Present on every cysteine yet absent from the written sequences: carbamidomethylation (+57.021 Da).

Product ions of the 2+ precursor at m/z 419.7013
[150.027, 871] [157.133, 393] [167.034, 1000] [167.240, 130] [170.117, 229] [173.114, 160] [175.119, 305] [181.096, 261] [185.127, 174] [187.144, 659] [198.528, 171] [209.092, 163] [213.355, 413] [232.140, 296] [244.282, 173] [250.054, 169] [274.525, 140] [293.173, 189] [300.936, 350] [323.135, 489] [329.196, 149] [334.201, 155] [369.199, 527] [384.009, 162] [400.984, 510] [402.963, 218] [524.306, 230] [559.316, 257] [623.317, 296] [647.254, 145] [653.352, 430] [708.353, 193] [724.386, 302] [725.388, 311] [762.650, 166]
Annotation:
* 175.12 = y1
* 232.14 = y2
* 369.20 = y3
* 209.09 = b2
* 323.14 = b3
* 647.25 = b6-NH3
* 181.10 = a2
Call: [Gln->pyro-Glu]-QPNFHGR [95%]
Elemental formula: C37H51N13O10; Error: -0.2 ppm; Matched intensity: 20%; Measured neutral mass: 837.388 Da; Order not fixed by the main ion series: Q1-P2

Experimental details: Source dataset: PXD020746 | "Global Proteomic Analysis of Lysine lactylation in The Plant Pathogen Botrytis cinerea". Conditions of this sample: organism: Botrytis cinerea; strain: B05.10; material: mycelium; genotype: wild type; medium: YEPD; extract: anti-lactyllysine enriched tryptic peptides. Digestion protease: trypsin. Precursors were fragmented using HCD; instrument: Q Exactive HF.